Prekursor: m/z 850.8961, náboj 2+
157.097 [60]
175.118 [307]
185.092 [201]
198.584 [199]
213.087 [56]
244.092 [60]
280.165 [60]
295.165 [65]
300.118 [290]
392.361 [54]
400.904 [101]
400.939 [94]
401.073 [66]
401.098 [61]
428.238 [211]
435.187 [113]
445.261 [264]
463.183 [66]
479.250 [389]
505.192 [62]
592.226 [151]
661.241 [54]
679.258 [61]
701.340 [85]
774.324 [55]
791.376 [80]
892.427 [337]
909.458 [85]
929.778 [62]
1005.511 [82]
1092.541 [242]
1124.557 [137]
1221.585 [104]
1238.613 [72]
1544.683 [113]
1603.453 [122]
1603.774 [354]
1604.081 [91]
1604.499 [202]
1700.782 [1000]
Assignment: SPDYESITFTDNRR
Confidence: firm
Runners-up: -
PTMs: none; Theoretical neutral mass: 1699.7802 Da; Mass error: -1.5 ppm; Explained intensity: 64%; Bonds covered: 8 of 13; From protein: Major egg antigen (A0A5K4F2D7); Residues: 221-234
Peak labels: a2 157.097, y1 175.118, b2 185.092, int. PD 213.087, b3 300.118, y3-NH3 428.238, a4 435.187, y3 445.261, b4 463.183, int. PDYE 505.192, b5 592.226, b6-H2O 661.241, b6 679.258, y11^2 701.340, b7-H2O 774.324, y6-NH3 791.376, y7-NH3 892.427, y7 909.458, y8-NH3 1005.511, y9-NH3 1092.541, y10-NH3 1221.585, y10 1238.613, prec 1700.782

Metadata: Derived from Schistosoma mansoni. Experimental condition: material: esophageal fragment of adult worm; time: adult, 45 days after mouse infection. The proteins underwent trypsin digestion. Instrument: Q Exactive HF.